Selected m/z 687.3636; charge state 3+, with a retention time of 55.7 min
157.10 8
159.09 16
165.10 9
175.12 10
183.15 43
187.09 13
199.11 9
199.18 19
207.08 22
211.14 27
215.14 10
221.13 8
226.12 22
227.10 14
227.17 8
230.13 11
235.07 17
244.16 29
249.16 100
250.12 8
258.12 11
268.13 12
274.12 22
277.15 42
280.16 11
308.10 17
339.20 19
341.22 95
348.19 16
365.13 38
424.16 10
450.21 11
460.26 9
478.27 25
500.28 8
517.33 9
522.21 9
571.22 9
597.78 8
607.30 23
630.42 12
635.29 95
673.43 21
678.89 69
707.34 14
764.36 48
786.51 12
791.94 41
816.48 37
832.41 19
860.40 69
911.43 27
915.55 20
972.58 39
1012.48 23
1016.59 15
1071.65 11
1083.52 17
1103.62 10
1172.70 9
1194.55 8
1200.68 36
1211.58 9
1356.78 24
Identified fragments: LPQ internal at 339.20, FC[Carbamidomethyl]G internal at 365.13, y5+ at 517.33, b4+ at 522.21, a5+ at 607.30, y6+ at 630.42, b5+ at 635.29, y8+ at 816.48, a7+ at 832.41, b7+ at 860.40, y9+ at 915.55, y10+ at 1016.59, y11+ at 1103.62, y12+ at 1200.68
Interpretation: R[Deamidated]FC[Carbamidomethyl]GLPQPSTVGELGTVLK
Posterior probability: 20%
Next best: RFC[Carbamidomethyl]GLPQ[Deamidated]PSTVGELGTVLK (confidence 5%)
Measured neutral mass: 2059.069 Da

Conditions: The sample was sourced from Mus musculus. Sample conditions: material: neutrophils; treatment: fMLP; bait GST-Rac1-G15A; extract: GST-Rac1-G15A pull-down, high-pH reversed-phase fractions. Peptides were generated by digestion with trypsin. For these measurements the instrument was Orbitrap Fusion Lumos and fragmentation was done by HCD.